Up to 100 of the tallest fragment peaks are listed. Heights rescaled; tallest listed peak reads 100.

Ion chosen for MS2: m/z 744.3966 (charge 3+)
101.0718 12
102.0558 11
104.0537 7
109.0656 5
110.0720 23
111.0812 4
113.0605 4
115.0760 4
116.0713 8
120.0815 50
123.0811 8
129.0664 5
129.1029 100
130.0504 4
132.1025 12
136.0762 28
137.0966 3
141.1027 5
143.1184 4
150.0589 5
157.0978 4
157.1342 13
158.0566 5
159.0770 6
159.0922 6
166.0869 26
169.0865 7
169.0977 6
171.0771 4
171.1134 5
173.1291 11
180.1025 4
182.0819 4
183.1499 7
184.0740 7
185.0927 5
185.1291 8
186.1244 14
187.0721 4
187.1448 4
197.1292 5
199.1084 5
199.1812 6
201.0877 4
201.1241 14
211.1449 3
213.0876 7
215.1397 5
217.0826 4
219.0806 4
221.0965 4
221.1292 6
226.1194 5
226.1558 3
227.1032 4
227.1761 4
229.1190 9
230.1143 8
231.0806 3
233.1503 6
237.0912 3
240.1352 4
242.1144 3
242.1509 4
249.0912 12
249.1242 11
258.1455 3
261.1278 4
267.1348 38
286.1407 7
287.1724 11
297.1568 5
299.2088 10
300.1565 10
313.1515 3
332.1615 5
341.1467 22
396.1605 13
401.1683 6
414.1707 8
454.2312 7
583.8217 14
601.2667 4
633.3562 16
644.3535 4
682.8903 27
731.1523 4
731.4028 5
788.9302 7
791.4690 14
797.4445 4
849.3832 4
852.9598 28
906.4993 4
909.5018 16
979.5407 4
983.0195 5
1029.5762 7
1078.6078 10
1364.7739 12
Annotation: y1 +F 166.09, y2 +T 267.13, y3 +M(ox) 414.17, b2 +TG 159.08, b3 +K 287.17, b10 1029.58, b11(2+) +H 583.82, b12(2+) +V 633.36, b13 +V 1364.77, b13(2+) 682.89, b15(2+) +PD 788.93, b16(2+) +Q 852.96, b17(2+) +L 909.50, b18(2+) +M(ox) 983.02, y2-H2O 249.12, y3-H2O 396.16, y7-H2O 849.38, internal PAQ 297.16, internal PDQ 341.15, internal PDQL 454.23, internal PDQLM(ox) 601.27, imm Q 101.07, imm M 104.05, imm H 110.07, imm F 120.08, imm Y 136.08
Likeliest peptide: TGKPAQYIAVHVVPDQLM(ox)TF
Conf.: 0.99
Modified residues: oxidation on M18 | Formula: C102H159N25O29S | Calculated mass: 2230.1456 Da | Explained intensity: 43% | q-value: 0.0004 | Protein match: Macrophage migration inhibitory factor (Mif, P34884) | Protein positions: 31-50 | Taxon: Mus musculus | Order taken from the database: T1-G2, P4-V10, P14-D15

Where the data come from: Sample species: Mus musculus. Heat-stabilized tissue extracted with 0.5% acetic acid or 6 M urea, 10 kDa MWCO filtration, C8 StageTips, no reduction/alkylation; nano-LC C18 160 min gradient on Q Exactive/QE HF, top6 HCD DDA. Data were acquired on peptides that had not been treated with a protease. Peptide fragmentation: HCD.